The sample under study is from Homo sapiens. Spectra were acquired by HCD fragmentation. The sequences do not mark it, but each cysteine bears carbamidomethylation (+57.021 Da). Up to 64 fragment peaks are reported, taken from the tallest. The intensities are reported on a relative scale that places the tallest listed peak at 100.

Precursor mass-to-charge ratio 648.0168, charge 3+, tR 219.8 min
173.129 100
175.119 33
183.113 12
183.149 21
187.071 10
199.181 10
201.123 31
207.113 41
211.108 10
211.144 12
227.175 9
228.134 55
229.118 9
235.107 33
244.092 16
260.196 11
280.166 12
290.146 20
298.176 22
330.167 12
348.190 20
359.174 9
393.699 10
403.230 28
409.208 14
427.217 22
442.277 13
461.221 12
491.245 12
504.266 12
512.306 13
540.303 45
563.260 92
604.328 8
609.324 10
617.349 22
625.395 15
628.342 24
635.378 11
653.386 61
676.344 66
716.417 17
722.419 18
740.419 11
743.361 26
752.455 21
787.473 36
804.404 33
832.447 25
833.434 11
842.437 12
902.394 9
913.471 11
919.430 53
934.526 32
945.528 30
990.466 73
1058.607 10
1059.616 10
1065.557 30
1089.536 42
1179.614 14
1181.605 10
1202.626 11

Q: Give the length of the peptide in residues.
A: Its length is 17 residues.

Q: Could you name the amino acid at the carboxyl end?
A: The residue is arginine (R).

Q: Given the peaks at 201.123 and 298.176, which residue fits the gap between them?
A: For a gap of 97.053, the match is proline (P), with residue mass 97.053.

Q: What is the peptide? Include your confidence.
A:
#1 SLPLSELLVADQLCLDR (99%)

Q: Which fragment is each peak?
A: 173.129 (a2); 175.119 (y1); 183.113 (b2-H2O); 183.149 (int LP-CO); 187.071 (int AD); 199.181 (int LL-CO); 201.123 (b2); 211.144 (int LP); 227.175 (int LL); 229.118 (int LD); 244.092 (int DQ); 280.166 (b3-H2O); 290.146 (y2); 298.176 (b3); 330.167 (int LSE); 393.699 (y6-H2O 2+); 403.230 (y3); 427.217 (int PLSE); 540.303 (int PLSEL); 563.260 (y4); 609.324 (b6-H2O); 653.386 (int PLSELL); 676.344 (y5); 740.419 (b7); 804.404 (y6); 919.430 (y7); 990.466 (y8); 1089.536 (y9); 1202.626 (y10)

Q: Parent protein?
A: Extended synaptotagmin-1 (ESYT1, Q9BSJ8), residues 877 to 893.

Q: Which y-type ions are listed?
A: y1, y2, y3, y4, y5, y6, y7, y8, y9 and y10.